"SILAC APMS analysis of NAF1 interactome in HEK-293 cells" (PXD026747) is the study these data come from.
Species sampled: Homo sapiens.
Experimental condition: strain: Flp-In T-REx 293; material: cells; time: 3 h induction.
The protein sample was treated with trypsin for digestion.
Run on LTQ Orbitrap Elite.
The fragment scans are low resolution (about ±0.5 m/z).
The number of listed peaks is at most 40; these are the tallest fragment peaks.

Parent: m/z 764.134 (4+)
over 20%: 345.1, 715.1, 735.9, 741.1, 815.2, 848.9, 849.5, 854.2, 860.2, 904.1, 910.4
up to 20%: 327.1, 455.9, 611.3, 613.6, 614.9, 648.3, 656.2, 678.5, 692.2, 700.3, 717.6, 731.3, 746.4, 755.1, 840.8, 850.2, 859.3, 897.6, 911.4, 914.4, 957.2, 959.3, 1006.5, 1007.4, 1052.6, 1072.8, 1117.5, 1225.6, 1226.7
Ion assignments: 611.3 = y5, 910.4 = y8, 455.9 = y8(2+), 848.9 = y17(2+), 717.6 = y21(3+), 1225.6 = b13, 914.4 = b20(2+), 1006.5 = b22(2+), 1072.8 = b23(2+), 815.2 = b26(3+), 700.3 = b8-18, 327.1 = b4-18 or y3-18, 345.1 = b4 or y3, 904.1 = y27(3+) or b28(3+), 911.4 = y8 iso1
Possible sequences:
- DAASK[Label:2H(4)]PSGEGSFSK[Label:2H(4)]PGDGGSPSK[Label:2H(4)]PSDHEPPK[Label:2H(4)], 90%
Mods: a SILAC label on K5, a SILAC label on K14, a SILAC label on K23 and a SILAC label on K31; Monoisotopic mass: 3052.5065 Da; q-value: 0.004; Organism: Homo sapiens; Observed mass: 3052.507 Da